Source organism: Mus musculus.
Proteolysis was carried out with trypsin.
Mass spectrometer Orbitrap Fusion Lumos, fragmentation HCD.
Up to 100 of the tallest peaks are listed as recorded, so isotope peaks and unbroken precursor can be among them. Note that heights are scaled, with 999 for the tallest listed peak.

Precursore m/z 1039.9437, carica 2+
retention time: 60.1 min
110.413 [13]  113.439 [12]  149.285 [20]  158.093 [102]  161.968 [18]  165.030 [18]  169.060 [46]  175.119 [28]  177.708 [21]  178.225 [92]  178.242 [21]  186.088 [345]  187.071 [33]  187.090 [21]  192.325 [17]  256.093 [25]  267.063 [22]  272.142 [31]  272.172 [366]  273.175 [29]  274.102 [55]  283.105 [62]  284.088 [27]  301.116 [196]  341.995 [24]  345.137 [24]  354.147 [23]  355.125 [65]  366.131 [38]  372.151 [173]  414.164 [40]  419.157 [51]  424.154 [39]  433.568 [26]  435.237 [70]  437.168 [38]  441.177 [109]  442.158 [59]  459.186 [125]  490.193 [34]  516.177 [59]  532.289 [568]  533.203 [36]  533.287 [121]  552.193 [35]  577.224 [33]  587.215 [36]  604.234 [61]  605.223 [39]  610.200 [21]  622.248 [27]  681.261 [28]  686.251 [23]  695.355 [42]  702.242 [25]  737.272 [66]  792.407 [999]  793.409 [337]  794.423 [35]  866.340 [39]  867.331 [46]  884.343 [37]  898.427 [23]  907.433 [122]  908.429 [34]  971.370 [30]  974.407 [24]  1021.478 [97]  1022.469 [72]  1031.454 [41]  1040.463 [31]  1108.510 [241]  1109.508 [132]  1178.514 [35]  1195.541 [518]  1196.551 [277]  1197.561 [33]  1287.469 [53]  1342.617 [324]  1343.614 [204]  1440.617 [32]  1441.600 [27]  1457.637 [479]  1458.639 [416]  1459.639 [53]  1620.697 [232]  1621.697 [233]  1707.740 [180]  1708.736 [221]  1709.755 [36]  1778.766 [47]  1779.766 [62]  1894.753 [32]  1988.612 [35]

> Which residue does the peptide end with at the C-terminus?
R (arginine).

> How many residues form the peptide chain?
18 residues.

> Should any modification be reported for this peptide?
No, none.

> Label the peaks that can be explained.
158.093 → a2
169.060 → b2-NH3
175.119 → y1
186.088 → b2
187.071 → internal-AD
187.090 → b2 M+1
256.093 → internal-DAS-H2O
272.172 → y2
273.175 → y2 M+1
274.102 → internal-DAS
283.105 → b3-H2O
284.088 → b3-NH3
301.116 → b3
355.125 → b4-NH3
366.131 → internal-SYD
372.151 → b4
414.164 → internal-SNDP
435.237 → y3
437.168 → internal-DASY
441.177 → b5-H2O
442.158 → b5-NH3
459.186 → b5
490.193 → internal-NDPY
532.289 → y4
604.234 → b6-H2O
605.223 → b6-NH3
622.248 → b6
695.355 → y5
737.272 → b7
792.407 → y6
793.409 → y6 M+1
866.340 → b8-H2O
884.343 → b8
907.433 → y7
908.429 → y7 M+1
971.370 → b9
974.407 → y17-NH3^2
1021.478 → y8
1108.510 → y9
1109.508 → y9 M+1
1178.514 → y10-NH3
1195.541 → y10
1196.551 → y10 M+1
1197.561 → y10 M+2
1287.469 → b12
1342.617 → y11
1343.614 → y11 M+1
1440.617 → y12-NH3
1457.637 → y12
1458.639 → y12 M+1
1459.639 → y12 M+2
1620.697 → y13
1621.697 → y13 M+1
1707.740 → y14
1708.736 → y14 M+1
1778.766 → y15
1779.766 → y15 M+1

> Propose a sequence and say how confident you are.
NADASYDFSSNDPYPYPR
Conf.: 0.99

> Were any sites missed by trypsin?
It has none.

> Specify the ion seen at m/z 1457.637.
m/z 1457.637 corresponds to y12, i.e. the last 12 residues (DFSSNDPYPYPR), charge 1+.